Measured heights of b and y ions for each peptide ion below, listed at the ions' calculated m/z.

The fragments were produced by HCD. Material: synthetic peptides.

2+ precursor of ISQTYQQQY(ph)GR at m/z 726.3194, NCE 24
175.119 ... 0.05 (y1)
201.123 ... 0.10 (b2)
232.140 ... 0.23 (y2)
329.182 ... 0.13 (b3)
430.177 ... 0.03 (y6^2)
430.230 ... 0.32 (b4)
475.170 ... 0.34 (y3)
511.708 ... 0.06 (y7^2)
562.232 ... 0.14 (y8^2)
593.293 ... 0.20 (b5)
603.229 ... 0.40 (y4)
626.261 ... 0.81 (y9^2)
669.777 ... 0.89 (y10^2)
721.352 ... 0.15 (b6)
731.287 ... 0.24 (y5)
849.410 ... 0.11 (b7)
859.346 ... 0.37 (y6)
977.469 ... 0.07 (b8)
1022.409 ... 0.90 (y7)
1123.457 ... 1.00 (y8)
1220.498 ... 0.07 (b9)
1251.515 ... 0.05 (y9)
1338.547 ... 0.06 (y10)

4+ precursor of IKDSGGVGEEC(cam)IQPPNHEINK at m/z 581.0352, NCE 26
147.113 ... 0.07 (y1)
242.186 ... 0.07 (b2)
261.156 ... 0.08 (y2)
329.182 ... 0.07 (b7^2)
357.213 ... 0.02 (b3)
357.693 ... 0.03 (b8^2)
374.240 ... 0.03 (y3)
422.214 ... 0.16 (b9^2)
426.222 ... 0.06 (y7^2)
450.559 ... 0.17 (y11^3)
474.749 ... 1.00 (y8^2)
486.735 ... 0.10 (b10^2)
493.573 ... 0.09 (y12^3)
503.282 ... 0.02 (y4)
538.778 ... 0.16 (y9^2)
555.595 ... 0.09 (y14^3)
558.288 ... 0.36 (b6)
566.751 ... 0.06 (b11^2)
595.320 ... 0.31 (y10^2)
626.632 ... 0.02 (y17^3)
640.341 ... 0.04 (y5)
657.357 ... 0.49 (b7)
675.335 ... 0.87 (y11^2)
687.322 ... 0.02 (b13^2)
714.378 ... 0.28 (b8)
736.683 ... 0.04 (y20^3)
739.856 ... 0.78 (y12^2)
804.378 ... 0.12 (y13^2)
832.888 ... 0.42 (y14^2)
843.421 ... 0.19 (b9)
851.437 ... 0.07 (y7)
882.423 ... 0.02 (y15^2)
948.490 ... 0.82 (y8)
972.463 ... 0.08 (b10)
1076.548 ... 0.06 (y9)
1132.494 ... 0.04 (b11)
1189.632 ... 0.02 (y10)

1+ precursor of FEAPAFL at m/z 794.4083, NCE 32
277.118 ... 0.44 (b2)
279.170 ... 0.71 (y2)
348.155 ... 0.25 (b3)
350.207 ... 0.08 (y3)
445.208 ... 0.12 (b4)
447.260 ... 1.00 (y4)
516.245 ... 0.14 (b5)
518.297 ... 0.25 (y5)
663.314 ... 0.07 (b6)

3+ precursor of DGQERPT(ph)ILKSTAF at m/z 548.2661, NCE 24
166.086 ... 0.67 (y1)
173.056 ... 0.18 (b2)
301.114 ... 0.12 (b3)
529.270 ... 0.18 (y9^2)
553.298 ... 0.07 (y5)
586.258 ... 0.10 (b5)
607.321 ... 0.33 (y10^2)
666.382 ... 0.12 (y6)
671.842 ... 1.00 (y11^2)
735.871 ... 0.19 (y12^2)
739.356 ... 0.14 (b13^2)
764.382 ... 0.15 (y13^2)

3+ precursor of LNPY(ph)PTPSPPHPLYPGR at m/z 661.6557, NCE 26
228.134 ... 0.23 (b2)
329.193 ... 0.08 (y3)
351.700 ... 0.08 (y6^2)
517.283 ... 0.38 (y9^2)
568.217 ... 0.15 (b4)
609.325 ... 0.38 (y11^2)
702.393 ... 0.46 (y6)
708.375 ... 1.00 (y13^2)
829.890 ... 0.08 (y14^2)
878.416 ... 0.77 (y15^2)
936.505 ... 0.08 (y8)
1033.558 ... 0.08 (y9)

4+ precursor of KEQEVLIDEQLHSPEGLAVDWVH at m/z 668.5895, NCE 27
156.077 ... 0.44 (y1)
255.145 ... 0.10 (y2)
307.661 ... 0.02 (b5^2)
328.164 ... 0.12 (y5^2)
363.682 ... 0.07 (y6^2)
364.203 ... 0.05 (b6^2)
420.224 ... 0.02 (y7^2)
420.745 ... 0.02 (b7^2)
441.224 ... 0.14 (y3)
515.246 ... 0.06 (b4)
556.251 ... 0.52 (y4)
592.632 ... 0.02 (b15^3)
605.299 ... 0.02 (y11^2)
611.639 ... 0.02 (b16^3)
614.314 ... 0.19 (b5)
649.334 ... 0.03 (b17^3)
655.320 ... 0.45 (y5)
663.351 ... 0.02 (b11^2)
673.828 ... 0.02 (y12^2)
726.357 ... 0.42 (y6)
727.398 ... 0.35 (b6)
730.370 ... 0.07 (y13^2)
731.880 ... 0.06 (b12^2)
775.396 ... 0.12 (b13^2)
794.399 ... 0.05 (y14^2)
839.441 ... 0.02 (y7)
840.483 ... 0.07 (b7)
858.921 ... 0.09 (y15^2)
888.444 ... 0.11 (b15^2)
896.462 ... 0.02 (y8)
916.434 ... 0.12 (y16^2)
916.955 ... 1.00 (b16^2)
955.509 ... 0.06 (b8)
972.976 ... 0.05 (y17^2)
973.497 ... 0.45 (b17^2)
1009.015 ... 0.26 (b18^2)

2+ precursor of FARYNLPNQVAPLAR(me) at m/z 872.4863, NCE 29
189.135 ... 0.97 (y1)
375.214 ... 0.25 (b3)
470.309 ... 0.09 (y4)
541.346 ... 0.14 (y5)
552.783 ... 0.11 (b9^2)
637.836 ... 0.08 (b11^2)
686.362 ... 0.08 (b12^2)
765.404 ... 0.33 (b6)
979.568 ... 1.00 (y9)
1203.627 ... 0.11 (b10)
1274.664 ... 0.42 (b11)
1369.759 ... 0.12 (y12)
1555.838 ... 0.44 (b14)

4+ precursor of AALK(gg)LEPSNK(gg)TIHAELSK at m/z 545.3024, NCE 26
143.081 ... 0.11 (b2)
147.113 ... 0.02 (y1)
234.145 ... 0.02 (y2)
249.655 ... 0.01 (b4^2)
256.166 ... 0.04 (b3)
306.197 ... 0.02 (b5^2)
342.687 ... 0.02 (y6^2)
347.229 ... 0.02 (y3)
370.719 ... 0.08 (b6^2)
418.898 ... 0.01 (y10^3)
449.753 ... 0.02 (y8^2)
461.253 ... 0.01 (b11^3)
476.271 ... 0.02 (y4)
480.260 ... 0.66 (y12^3)
498.303 ... 0.09 (b4)
544.634 ... 0.02 (b13^3)
547.309 ... 0.04 (y5)
560.969 ... 0.02 (y14^3)
570.822 ... 0.05 (y9^2)
611.388 ... 0.09 (b5)
627.844 ... 0.13 (y10^2)
641.681 ... 0.22 (y15^3)
671.360 ... 0.13 (y11^2)
679.376 ... 0.49 (y16^3)
684.367 ... 0.05 (y6)
691.375 ... 0.02 (b11^2)
703.055 ... 0.07 (y17^3)
719.886 ... 1.00 (y12^2)
740.430 ... 0.15 (b6)
784.407 ... 0.06 (y13^2)
797.452 ... 0.01 (y7)
840.949 ... 0.09 (y14^2)
898.499 ... 0.02 (y8)

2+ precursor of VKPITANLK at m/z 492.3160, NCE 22
228.171 ... 0.51 (b2)
378.734 ... 0.33 (y7^2)
442.782 ... 0.07 (y8^2)
546.325 ... 0.02 (y5)
659.409 ... 0.01 (y6)
756.461 ... 1.00 (y7)

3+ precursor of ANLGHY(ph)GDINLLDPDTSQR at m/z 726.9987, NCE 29
175.119 ... 0.02 (y1)
186.087 ... 0.04 (b2)
352.172 ... 0.25 (y6^2)
390.210 ... 0.02 (y3)
409.686 ... 0.04 (y7^2)
454.669 ... 0.02 (b8^2)
491.257 ... 0.15 (y4)
511.211 ... 0.03 (b9^2)
568.232 ... 0.27 (b10^2)
606.284 ... 0.07 (y5)
624.774 ... 0.20 (b11^2)
703.337 ... 1.00 (y6)
736.281 ... 0.02 (b6)
818.364 ... 0.54 (y7)
908.330 ... 0.13 (b8)
931.448 ... 0.28 (y8)
1021.414 ... 0.15 (b9)
1044.532 ... 0.04 (y9)
1135.457 ... 0.28 (b10)
1248.541 ... 0.11 (b11)
1361.625 ... 0.02 (b12)
1476.652 ... 0.05 (b13)

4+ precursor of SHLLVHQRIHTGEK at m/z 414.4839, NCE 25
147.113 ... 0.21 (y1)
167.092 ... 0.03 (y3^2)
225.098 ... 0.68 (b2)
333.177 ... 0.06 (y3)
338.182 ... 0.17 (b3)
344.200 ... 0.07 (b6^2)
369.200 ... 0.24 (y9^3)
402.223 ... 0.08 (y10^3)
407.904 ... 0.08 (b10^3)
420.738 ... 0.08 (y7^2)
434.225 ... 0.09 (y4)
439.918 ... 0.20 (y11^3)
441.586 ... 0.03 (b11^3)
451.266 ... 0.16 (b4)
460.593 ... 0.14 (b12^3)
477.612 ... 1.00 (y12^3)
484.767 ... 0.45 (y8^2)
486.280 ... 0.03 (b8^2)
503.608 ... 0.47 (b13^3)
523.299 ... 0.18 (y13^3)
550.335 ... 0.12 (b5)
553.297 ... 0.42 (y9^2)
602.831 ... 0.33 (y10^2)
611.352 ... 0.03 (b10^2)
659.373 ... 0.16 (y11^2)

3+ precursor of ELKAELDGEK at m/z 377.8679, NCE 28
147.113 ... 0.31 (y1)
167.092 ... 0.01 (y3^2)
224.606 ... 0.04 (y4^2)
276.155 ... 0.06 (y2)
281.148 ... 0.03 (y5^2)
333.177 ... 0.73 (y3)
442.266 ... 0.05 (b4)
445.235 ... 0.07 (y8^2)
448.204 ... 1.00 (y4)
501.777 ... 0.01 (y9^2)
561.288 ... 0.18 (y5)
571.309 ... 0.04 (b5)
690.330 ... 0.02 (y6)
761.368 ... 0.05 (y7)

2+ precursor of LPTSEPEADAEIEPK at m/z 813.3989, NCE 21
211.144 ... 0.10 (b2)
244.166 ... 0.40 (y2)
312.192 ... 0.12 (b3)
373.208 ... 0.07 (y3)
399.224 ... 0.06 (b4)
486.292 ... 0.07 (y4)
528.266 ... 0.86 (b5)
549.769 ... 0.06 (y10^2)
614.291 ... 0.02 (y11^2)
686.372 ... 0.09 (y6)
708.330 ... 0.08 (y13^2)
754.362 ... 0.04 (b7)
756.857 ... 0.61 (y14^2)
801.399 ... 0.05 (y7)
825.399 ... 0.03 (b8)
872.436 ... 0.04 (y8)
940.426 ... 0.07 (b9)
1001.479 ... 0.01 (y9)
1011.463 ... 0.02 (b10)
1098.531 ... 1.00 (y10)
1140.505 ... 0.07 (b11)
1227.574 ... 0.08 (y11)
1253.590 ... 0.05 (b12)
1314.606 ... 0.10 (y12)
1382.632 ... 0.18 (b13)
1415.654 ... 0.10 (y13)

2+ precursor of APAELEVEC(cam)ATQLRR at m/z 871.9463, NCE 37
169.097 ... 0.63 (b2)
175.119 ... 1.00 (y1)
240.134 ... 0.36 (b3)
369.177 ... 0.48 (b4)
452.743 ... 0.12 (y7^2)
482.261 ... 0.12 (b5)
566.798 ... 0.42 (y9^2)
611.304 ... 0.14 (b6)
631.320 ... 0.08 (y10^2)
687.862 ... 0.42 (y11^2)
787.901 ... 0.28 (y13^2)
836.428 ... 0.53 (y14^2)
839.415 ... 0.73 (b8)
904.478 ... 0.16 (y7)
1132.589 ... 0.10 (y9)